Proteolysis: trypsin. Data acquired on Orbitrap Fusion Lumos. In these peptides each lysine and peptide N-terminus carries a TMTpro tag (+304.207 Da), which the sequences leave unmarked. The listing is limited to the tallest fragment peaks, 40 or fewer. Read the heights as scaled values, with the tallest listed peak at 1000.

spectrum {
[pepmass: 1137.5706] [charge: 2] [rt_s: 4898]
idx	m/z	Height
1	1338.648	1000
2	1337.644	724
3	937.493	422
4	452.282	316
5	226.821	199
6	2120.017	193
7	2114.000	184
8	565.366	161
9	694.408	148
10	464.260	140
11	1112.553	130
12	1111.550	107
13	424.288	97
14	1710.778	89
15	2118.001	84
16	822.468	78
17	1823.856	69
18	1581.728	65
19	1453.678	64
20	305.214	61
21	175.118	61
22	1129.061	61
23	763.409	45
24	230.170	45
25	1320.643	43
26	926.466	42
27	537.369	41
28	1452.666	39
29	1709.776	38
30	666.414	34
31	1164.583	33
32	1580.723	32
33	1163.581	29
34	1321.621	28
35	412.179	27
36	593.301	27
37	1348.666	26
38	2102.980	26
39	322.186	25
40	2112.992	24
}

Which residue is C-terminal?
That is arginine (R).

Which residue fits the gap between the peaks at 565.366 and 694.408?
Here the gap is 129.042, a match for glutamate (E) with its residue mass of 129.043.

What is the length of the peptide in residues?
17 amino acid residues.

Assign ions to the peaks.
175.12 = y_1 +R; 322.19 = y_2 +F; 464.26 = y_4 +AA; 593.30 = y_5 +E; 763.41 = y_7 +GL; 926.47 = y_8 +Y; 1111.55 = y_10 +GQ; 1337.64 = y_12 +PE; 1452.67 = y_13 +D; 1580.72 = y_14 +Q; 1709.78 = y_15 +E; 452.28 = b_1 +F; 565.37 = b_2 +I; 694.41 = b_3 +E; 822.47 = b_4 +Q; 937.49 = b_5 +D; 1163.58 = b_7 +PE; 1348.67 = b_9 +GQ; 424.29 = a_1; 537.37 = a_2; 666.41 = a_3; 1129.06 = p-NH3++; 412.18 = int. PEGQ; 305.21 = intact tag; 1112.55 = y_10 M+1; 1164.58 = b_7 M+1; 1338.65 = y_12 M+1; 1453.68 = y_13 M+1

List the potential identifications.
FIEQDPEGQYGLEAAFR
ID confidence: high, 99%

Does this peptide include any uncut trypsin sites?
No.

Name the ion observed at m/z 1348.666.
Ion b_9 is the peak at m/z 1348.666: the first 9 residues (FIEQDPEGQ), charge 1+.

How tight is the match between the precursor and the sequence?
Calc. m/z 1137.5717, error -1.0 ppm.

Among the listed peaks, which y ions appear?
y1, y2, y4, y5, y7, y8, y10, y12, y13, y14 and y15.